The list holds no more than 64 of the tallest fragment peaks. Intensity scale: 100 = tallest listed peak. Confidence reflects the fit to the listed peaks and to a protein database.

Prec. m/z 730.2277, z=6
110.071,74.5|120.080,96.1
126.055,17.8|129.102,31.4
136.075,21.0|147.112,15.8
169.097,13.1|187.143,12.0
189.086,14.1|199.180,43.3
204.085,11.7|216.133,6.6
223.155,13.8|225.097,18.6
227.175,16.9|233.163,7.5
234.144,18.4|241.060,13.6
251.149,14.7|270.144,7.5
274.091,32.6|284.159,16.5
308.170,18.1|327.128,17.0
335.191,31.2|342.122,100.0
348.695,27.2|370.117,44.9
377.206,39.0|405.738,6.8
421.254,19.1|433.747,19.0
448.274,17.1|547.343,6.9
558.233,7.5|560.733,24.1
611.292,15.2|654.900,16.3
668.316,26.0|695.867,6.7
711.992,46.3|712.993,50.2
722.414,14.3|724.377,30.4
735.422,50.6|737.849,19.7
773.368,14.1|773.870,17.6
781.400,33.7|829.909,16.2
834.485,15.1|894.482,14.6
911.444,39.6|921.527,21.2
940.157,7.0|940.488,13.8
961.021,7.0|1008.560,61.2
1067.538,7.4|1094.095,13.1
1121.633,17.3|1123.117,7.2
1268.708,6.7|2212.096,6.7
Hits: {"LLSH[Carbamidomethyl]C[Carbamidomethyl]LLSTLAVHLPNDFTPAVHASLDKFLSSVSTVLTSK": "35%"}
Explained peaks: imm H = 110.07, imm F = 120.08, y1-H2O+ = 129.10, y1+ = 147.11, a2+ = 199.18, y2-H2O+ = 216.13, b2+ = 227.18, y2+ = 234.14, TPA internal = 270.14, AVH internal = 308.17, PND internal = 327.13, y3+ = 335.19, LAVH internal = 421.25, y4+ = 448.27, y5+ = 547.34, b5+ = 668.32, y7+ = 735.42, b6+ = 781.40, y8+ = 834.49, b7+ = 894.48, y9+ = 921.53, y10+ = 1008.56, y21++ = 1094.10, y11+ = 1121.63, y12+ = 1268.71

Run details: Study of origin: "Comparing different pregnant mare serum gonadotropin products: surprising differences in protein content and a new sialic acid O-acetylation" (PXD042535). The analysed material came from Equus caballus. The study compares the protein composition and the site-specific N-glycosylation of four commercial pregnant mare serum gonadotropin (equine chorionic gonadotropin) products by proteomics. Each product is one run, analysed for protein identification and glycopeptides. Sample details: material: pregnant mare serum gonadotropin product; product: company A. The enzyme used for digestion was trypsin. Tandem mass spectra were obtained on Q Exactive.